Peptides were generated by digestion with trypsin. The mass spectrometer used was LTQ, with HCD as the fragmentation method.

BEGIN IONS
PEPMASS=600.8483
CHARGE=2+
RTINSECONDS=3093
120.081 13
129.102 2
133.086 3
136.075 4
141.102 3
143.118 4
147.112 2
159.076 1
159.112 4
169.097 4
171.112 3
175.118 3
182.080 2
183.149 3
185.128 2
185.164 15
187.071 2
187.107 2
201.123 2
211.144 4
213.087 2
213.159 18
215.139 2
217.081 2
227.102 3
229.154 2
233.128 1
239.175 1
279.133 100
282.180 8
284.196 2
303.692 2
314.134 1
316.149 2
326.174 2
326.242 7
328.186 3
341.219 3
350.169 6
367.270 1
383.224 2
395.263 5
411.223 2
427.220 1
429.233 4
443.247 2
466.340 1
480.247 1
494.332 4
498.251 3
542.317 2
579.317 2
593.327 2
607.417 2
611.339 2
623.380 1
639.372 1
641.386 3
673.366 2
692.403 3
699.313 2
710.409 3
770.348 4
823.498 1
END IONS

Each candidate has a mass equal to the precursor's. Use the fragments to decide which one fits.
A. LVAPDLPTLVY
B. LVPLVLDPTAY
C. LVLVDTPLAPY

Answer: C
Series b and y, matched ions: 3 for A, 2 for B and 6 for C.

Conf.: high, 99%
Peaks accounted for: 136.08 (Imm-Y); 141.10 (int(AP-CO)); 169.10 (int(AP)); 182.08 (y1); 183.15 (int(PL-CO)); 185.13 (int(LA)); 185.16 (a2); 211.14 (int(PL)); 213.16 (b2); 217.08 (int(DT)); 279.13 (y2); 282.18 (int(PLA)); 314.13 (int(DTP)); 316.15 (int(VDT)); 326.24 (b3); 328.19 (int(LVD)); 350.17 (y3); 383.22 (int(TPLA)); 427.22 (int(DTPL)); 429.23 (int(LVDT)); 623.38 (b6-H2O); 641.39 (b6)